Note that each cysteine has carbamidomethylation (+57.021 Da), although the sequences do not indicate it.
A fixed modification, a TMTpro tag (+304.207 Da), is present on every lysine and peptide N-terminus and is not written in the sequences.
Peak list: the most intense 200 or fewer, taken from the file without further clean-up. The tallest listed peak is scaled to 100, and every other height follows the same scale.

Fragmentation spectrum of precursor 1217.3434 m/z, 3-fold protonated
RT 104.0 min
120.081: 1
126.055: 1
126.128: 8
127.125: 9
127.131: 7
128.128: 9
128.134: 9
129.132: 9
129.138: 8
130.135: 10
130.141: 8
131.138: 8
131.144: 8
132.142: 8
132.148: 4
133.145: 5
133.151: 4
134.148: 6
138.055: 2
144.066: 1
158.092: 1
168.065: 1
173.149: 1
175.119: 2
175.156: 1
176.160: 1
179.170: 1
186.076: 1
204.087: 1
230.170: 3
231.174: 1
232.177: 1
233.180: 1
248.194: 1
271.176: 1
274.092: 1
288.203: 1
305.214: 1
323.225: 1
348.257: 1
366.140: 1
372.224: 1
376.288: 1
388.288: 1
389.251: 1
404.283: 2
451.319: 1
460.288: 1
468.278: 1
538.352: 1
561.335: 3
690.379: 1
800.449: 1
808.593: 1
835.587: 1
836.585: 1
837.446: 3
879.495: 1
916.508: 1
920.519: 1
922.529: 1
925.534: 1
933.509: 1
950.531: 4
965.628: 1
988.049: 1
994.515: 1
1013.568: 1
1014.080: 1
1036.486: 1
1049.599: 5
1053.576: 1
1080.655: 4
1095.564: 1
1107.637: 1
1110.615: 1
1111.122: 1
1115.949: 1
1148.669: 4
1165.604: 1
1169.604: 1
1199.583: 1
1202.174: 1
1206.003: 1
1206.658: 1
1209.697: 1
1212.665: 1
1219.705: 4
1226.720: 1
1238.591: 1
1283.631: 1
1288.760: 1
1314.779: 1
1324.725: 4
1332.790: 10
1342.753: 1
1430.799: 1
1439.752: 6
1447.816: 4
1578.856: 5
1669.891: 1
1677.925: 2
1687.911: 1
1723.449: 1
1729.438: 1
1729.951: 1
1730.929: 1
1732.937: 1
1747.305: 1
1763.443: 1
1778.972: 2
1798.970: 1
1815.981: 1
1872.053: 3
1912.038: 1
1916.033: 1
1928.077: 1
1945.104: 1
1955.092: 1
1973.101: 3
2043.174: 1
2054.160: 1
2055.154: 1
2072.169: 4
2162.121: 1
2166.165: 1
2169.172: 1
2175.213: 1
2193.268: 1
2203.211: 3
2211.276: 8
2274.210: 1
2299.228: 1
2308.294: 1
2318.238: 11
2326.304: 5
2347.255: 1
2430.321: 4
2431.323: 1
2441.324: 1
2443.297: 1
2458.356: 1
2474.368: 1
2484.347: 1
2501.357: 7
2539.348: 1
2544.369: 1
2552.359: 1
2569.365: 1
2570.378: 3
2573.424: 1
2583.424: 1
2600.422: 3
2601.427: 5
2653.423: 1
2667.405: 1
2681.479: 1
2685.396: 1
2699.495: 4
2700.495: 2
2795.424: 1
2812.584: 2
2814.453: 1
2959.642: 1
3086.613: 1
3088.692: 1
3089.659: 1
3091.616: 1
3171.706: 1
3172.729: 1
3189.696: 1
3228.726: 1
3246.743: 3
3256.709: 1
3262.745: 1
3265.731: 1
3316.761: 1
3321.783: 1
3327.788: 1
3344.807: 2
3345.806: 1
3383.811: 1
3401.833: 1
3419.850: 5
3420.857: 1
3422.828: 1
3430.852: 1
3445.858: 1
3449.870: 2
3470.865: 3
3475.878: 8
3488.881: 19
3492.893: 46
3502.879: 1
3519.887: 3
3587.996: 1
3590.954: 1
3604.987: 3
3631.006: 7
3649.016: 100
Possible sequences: {"VKEDEDDKTVMDLAVVLFETATLR": "firm"}
Modified residues: only the fixed ones
Bonds covered: 23 of 23
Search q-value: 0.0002
Taxon: Rattus norvegicus
Residues the ladder does not order: none
What each peak is:
imm(F)	120.081
reporter	126.128
reporter	127.125
reporter	127.131
reporter	128.128
reporter	128.134
reporter	129.132
reporter	129.138
reporter	130.135
reporter	130.141
reporter	131.138
reporter	131.144
reporter	132.142
reporter	132.148
reporter	133.145
reporter	133.151
reporter	134.148
y1-17	158.092
y1	175.119
y2-17	271.176
y2	288.203
intact tag	305.214
y3-17	372.224
a1	376.288
y3	389.251
b1	404.283
y4	460.288
y5	561.335
y6	690.379
a2	808.593
b2	836.585
y7	837.446
y8-17	933.509
y8	950.531
b3	965.628
y9	1049.599
b4	1080.655
y10	1148.669
b5	1209.697
y19-17^2	1212.665
y11	1219.705
y12-18	1314.779
b6	1324.725
y12	1332.790
y13-17	1430.799
b7	1439.752
y13	1447.816
y14	1578.856
y15	1677.925
b23-18^2	1729.438
b23-18^2 isotope	1729.951
y16	1778.972
b8	1872.053
a9	1945.104
b9-18	1955.092
b9	1973.101
b10-18	2054.160
b10-18 isotope	2055.154
b10	2072.169
a11	2175.213
y17-18	2193.268
b11	2203.211
y17	2211.276
y18-18	2308.294
b12	2318.238
y18	2326.304
y19	2441.324
b14-18	2484.347
y20-18	2552.359
y20	2570.378
a15	2573.424
b15-18	2583.424
b15	2601.427
y21-18	2667.405
y21	2685.396
y22	2814.453
y23-18	3228.726
y23	3246.743
b22-18	3344.807
b22-18 isotope	3345.806

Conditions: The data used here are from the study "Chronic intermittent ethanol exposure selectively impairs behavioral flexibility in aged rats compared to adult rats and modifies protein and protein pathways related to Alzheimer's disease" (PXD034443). The biological source of the sample is Rattus norvegicus. Protein cleavage by trypsin. Data were collected on Q Exactive HF.